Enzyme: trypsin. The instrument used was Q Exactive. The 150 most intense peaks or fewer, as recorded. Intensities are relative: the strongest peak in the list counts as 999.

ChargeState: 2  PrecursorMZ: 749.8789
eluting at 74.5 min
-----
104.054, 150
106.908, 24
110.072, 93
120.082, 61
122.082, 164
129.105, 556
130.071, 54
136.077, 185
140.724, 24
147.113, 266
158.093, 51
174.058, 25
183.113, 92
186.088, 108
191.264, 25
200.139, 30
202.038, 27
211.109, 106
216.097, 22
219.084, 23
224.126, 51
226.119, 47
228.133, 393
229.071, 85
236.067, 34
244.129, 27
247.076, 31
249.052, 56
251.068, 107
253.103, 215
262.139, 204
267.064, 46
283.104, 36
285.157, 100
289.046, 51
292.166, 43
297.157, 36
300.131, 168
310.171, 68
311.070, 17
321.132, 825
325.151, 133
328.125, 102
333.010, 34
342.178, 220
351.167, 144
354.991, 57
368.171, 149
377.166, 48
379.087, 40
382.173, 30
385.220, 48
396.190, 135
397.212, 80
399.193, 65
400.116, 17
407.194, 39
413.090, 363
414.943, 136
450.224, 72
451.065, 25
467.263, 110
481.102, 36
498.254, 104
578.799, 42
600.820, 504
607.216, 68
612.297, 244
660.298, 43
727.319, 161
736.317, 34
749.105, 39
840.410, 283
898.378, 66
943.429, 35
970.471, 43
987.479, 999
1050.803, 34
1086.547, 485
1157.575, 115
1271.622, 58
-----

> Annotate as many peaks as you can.
y(1) +K: 147.11
y(2) +Y: 310.17
y(3) +S: 397.21
y(4) +T: 498.25
y(5) +N: 612.30
y(6) +D: 727.32
y(7) +L: 840.41
y(8) +F: 987.48
y(9) +V: 1086.55
y(10) +A: 1157.58
y(11) +N: 1271.62
b(2) +LN: 228.13
b(3) +N: 342.18
y(2)-H2O: 292.17
y(8)-NH3: 970.47
b(2)-NH3: 211.11
b(3)-NH3: 325.15
b(4)-NH3: 396.19
a(2): 200.14
int(NA-CO): 158.09
int(NA): 186.09
int(NT): 216.10
int(NAV): 285.16
int(NNA): 300.13
imm F: 120.08
imm Y: 136.08

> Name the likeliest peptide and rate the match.
LNNAVFLDNTSYK [99%]

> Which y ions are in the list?
y1, y2, y3, y4, y5, y6, y7, y8, y9, y10 and y11.